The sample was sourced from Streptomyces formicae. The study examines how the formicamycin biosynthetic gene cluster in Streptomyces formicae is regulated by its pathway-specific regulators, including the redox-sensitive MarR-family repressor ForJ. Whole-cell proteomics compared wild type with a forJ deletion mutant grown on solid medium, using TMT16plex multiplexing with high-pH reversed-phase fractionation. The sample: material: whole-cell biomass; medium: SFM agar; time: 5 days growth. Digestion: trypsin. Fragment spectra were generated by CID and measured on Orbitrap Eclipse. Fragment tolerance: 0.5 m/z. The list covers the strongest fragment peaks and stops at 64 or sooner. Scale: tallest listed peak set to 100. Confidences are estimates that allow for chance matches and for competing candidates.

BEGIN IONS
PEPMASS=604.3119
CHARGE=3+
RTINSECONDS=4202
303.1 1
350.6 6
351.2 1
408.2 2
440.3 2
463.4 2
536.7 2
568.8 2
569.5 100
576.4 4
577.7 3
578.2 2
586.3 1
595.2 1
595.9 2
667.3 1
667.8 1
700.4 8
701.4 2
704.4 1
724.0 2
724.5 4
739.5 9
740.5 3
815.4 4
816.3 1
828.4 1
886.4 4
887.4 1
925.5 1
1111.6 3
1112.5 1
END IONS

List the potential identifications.
[TMTpro]-GLTYWADPYHQR
Est. probability: 99%

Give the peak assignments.
700.4 is y5, 350.6 is y5++, 815.4 is y6 +D, 886.4 is y7 +A, 576.4 is b3 +[TMTpro]-GLT, 739.5 is b4 +Y, 1111.6 is b7 +WAD, 701.4 is y5 M+1, 740.5 is b4 M+1, 816.3 is y6 M+1, 887.4 is y7 M+1, 1112.5 is b7 M+1

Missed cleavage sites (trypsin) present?
No site was missed.

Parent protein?
Glyoxalase/Bleomycin resistance protein/dioxygenase domain (KY5_5086c, A0A291QF46), residues 83 to 94.

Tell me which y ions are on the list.
y5, y6 and y7.

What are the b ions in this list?
b3, b4 and b7.